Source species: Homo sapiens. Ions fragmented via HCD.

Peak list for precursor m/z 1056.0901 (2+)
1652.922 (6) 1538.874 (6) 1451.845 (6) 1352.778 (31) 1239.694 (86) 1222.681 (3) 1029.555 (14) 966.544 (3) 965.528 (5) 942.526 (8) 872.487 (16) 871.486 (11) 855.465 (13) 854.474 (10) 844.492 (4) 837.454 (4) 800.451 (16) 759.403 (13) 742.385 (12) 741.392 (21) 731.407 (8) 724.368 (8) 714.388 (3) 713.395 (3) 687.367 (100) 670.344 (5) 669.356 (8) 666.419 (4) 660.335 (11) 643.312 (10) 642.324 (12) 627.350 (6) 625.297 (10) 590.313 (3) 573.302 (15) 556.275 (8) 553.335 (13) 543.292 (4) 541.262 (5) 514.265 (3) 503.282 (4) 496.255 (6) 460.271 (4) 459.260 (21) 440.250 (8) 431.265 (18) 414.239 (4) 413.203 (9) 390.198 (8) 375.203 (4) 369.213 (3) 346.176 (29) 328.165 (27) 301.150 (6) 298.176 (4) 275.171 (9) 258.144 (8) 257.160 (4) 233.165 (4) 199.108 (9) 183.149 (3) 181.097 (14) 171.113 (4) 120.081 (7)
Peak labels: 120.08 imm. F, 171.11 a(2), 181.10 b(2)-H2O, 199.11 b(2), 257.16 y(2)-H2O, 258.14 y(2)-NH3, 275.17 y(2), 298.18 int(PIS), 301.15 int(NSV), 328.17 b(3)-H2O, 346.18 b(3), 369.21 int(PISA), 375.20 int(FIN), 390.20 y(3), 413.20 int(PSLD), 431.27 a(4), 440.25 int(PISAA), 459.26 b(4), 503.28 y(4), 541.26 int(PSLDQ), 553.34 int(PISAAL), 556.28 b(5)-NH3, 573.30 b(5), 590.31 y(5), 642.32 b(6)-H2O, 643.31 b(6)-NH3, 660.34 b(6), 669.36 y(6)-H2O, 670.34 y(6)-NH3, 687.37 y(6), 731.41 a(7), 741.39 b(7)-H2O, 759.40 b(7), 800.45 y(7), 844.49 a(8), 854.47 b(8)-H2O, 855.47 b(8)-NH3, 871.49 y(8), 872.49 b(8), 942.53 y(9), 1029.56 y(10), 1222.68 b(12)-H2O, 1239.69 y(12), 1352.78 y(13), 1451.85 y(14), 1538.87 y(15), 1652.92 y(16)
Best hit: PTFINSVLPISAALPSLDQK
P(correct): 99%
Other contenders: none found
Mods: none | Formula: C97H159N23O29 | Share of listed intensity explained: 88% | Protein match: Acetylcholinesterase collagenic tail peptide (COLQ, Q9Y215) | Position in protein: 24-43 | Order taken from the database: P1-T2, P9-I10, Q19-K20